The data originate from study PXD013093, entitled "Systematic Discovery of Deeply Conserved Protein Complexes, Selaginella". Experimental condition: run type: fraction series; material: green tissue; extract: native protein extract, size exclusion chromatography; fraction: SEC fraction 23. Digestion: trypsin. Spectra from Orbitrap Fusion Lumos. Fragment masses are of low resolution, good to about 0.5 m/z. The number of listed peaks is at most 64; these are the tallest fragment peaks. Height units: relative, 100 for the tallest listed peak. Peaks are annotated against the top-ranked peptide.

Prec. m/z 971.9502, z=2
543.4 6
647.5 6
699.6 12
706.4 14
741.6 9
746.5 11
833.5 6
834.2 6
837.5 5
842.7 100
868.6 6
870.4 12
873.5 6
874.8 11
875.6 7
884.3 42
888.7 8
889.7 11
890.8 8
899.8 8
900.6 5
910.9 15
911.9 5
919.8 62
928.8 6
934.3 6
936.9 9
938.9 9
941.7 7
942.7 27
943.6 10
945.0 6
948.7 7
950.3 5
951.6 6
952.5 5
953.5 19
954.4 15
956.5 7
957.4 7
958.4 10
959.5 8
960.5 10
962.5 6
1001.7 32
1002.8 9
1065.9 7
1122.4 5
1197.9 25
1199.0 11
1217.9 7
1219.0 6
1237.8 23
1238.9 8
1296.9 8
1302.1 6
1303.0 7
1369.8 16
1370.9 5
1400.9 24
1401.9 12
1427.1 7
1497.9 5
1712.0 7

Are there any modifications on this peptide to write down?
None to report.

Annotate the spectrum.
- y8, 746.5
- y10 +PV, 942.7
- y13 +PEQ, 1296.9
- y16²⁺ +VDR, 834.2
- b5, 647.5
- b7 +PE, 873.5
- b8 +Q, 1001.7
- b10 +PV, 1197.9
- b12 +GD, 1369.8
- b16²⁺, 884.3
- b17²⁺ +A, 919.8
- y17-H2O²⁺, 889.7
- b11-NH3, 1237.8
- y10 13C, 943.6
- b8 13C, 1002.8
- b10 13C, 1199.0
- b11-NH3 13C, 1238.9
- b12 13C, 1370.9

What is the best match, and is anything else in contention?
{"FEVDRPEQPVGDGPGWAS": "almost certain, 99%"}

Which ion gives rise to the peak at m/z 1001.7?
The peak at m/z 1001.7 is the ion b8, which here means the first 8 residues (FEVDRPEQ), charge 1+.

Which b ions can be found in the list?
b5, b7, b8, b10, b12, b16 and b17.